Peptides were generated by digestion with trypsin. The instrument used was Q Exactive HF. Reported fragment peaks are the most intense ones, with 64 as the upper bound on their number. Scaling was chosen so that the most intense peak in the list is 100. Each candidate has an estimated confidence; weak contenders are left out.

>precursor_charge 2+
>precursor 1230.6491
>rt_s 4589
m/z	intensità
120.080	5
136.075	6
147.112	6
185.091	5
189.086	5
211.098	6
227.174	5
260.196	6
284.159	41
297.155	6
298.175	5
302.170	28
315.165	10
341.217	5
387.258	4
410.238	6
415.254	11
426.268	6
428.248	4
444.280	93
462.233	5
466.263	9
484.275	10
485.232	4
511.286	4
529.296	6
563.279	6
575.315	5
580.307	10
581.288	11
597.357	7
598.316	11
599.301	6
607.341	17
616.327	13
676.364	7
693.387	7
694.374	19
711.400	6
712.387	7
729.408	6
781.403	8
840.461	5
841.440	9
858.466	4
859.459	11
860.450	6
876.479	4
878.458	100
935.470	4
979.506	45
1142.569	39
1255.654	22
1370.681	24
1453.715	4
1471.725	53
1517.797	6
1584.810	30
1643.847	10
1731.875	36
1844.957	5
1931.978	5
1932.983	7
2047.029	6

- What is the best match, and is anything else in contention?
  STLLNSLFLTDLYTPSSYPSIK (prob. 99%)

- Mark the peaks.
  {"147.11": "y1", "260.20": "y2", "444.28": "y4", "607.34": "y5", "694.37": "y6", "781.40": "y7", "878.46": "y8", "979.51": "y9", "1142.57": "y10", "1255.65": "y11", "1370.68": "y12", "1471.73": "y13", "1584.81": "y14", "1731.88": "y15", "1844.96": "y16", "1931.98": "y17", "189.09": "b2", "302.17": "b3", "415.25": "b4", "529.30": "b5", "616.33": "b6", "729.41": "b7", "876.48": "b8", "426.27": "y4-H2O", "676.36": "y6-H2O", "860.45": "y8-H2O", "1453.72": "y13-H2O", "284.16": "b3-H2O", "511.29": "b5-H2O", "598.32": "b6-H2O", "599.30": "b6-NH3", "711.40": "b7-H2O", "712.39": "b7-NH3", "858.47": "b8-H2O", "859.46": "b8-NH3", "387.26": "a4", "185.09": "internal PS", "227.17": "internal LL", "297.16": "internal LNS-H2O", "298.18": "internal PSI", "315.17": "internal LNS", "341.22": "internal LLN", "428.25": "internal LLNS", "462.23": "internal NSLF", "120.08": "immonium F", "136.08": "immonium Y", "1932.98": "y17+i"}